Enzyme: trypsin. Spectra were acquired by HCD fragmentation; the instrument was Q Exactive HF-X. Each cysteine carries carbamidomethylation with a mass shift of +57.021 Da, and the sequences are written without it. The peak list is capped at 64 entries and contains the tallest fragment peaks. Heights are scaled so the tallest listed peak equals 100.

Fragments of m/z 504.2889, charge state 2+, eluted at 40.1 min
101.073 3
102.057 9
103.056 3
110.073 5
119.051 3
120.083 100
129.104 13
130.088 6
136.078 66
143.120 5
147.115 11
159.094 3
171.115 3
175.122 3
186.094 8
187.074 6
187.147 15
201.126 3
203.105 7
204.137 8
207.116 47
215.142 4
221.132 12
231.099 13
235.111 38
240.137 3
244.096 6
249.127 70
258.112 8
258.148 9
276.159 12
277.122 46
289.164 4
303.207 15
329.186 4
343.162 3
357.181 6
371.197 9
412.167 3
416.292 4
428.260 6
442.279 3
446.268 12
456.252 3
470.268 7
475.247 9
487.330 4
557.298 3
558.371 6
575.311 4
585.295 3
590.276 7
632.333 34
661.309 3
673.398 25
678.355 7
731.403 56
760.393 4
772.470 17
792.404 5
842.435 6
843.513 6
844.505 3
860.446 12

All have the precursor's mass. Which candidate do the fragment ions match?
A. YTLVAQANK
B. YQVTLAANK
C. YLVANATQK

C fits best. Matches (b and y ions) = 2 for A, 2 for B and 4 for C.

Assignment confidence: probable, 95%
Assigned peaks:
147.115  y1
731.403  y7
844.505  y8
632.333  b6
130.088  y1-17
258.148  y2-17
136.078  imm Y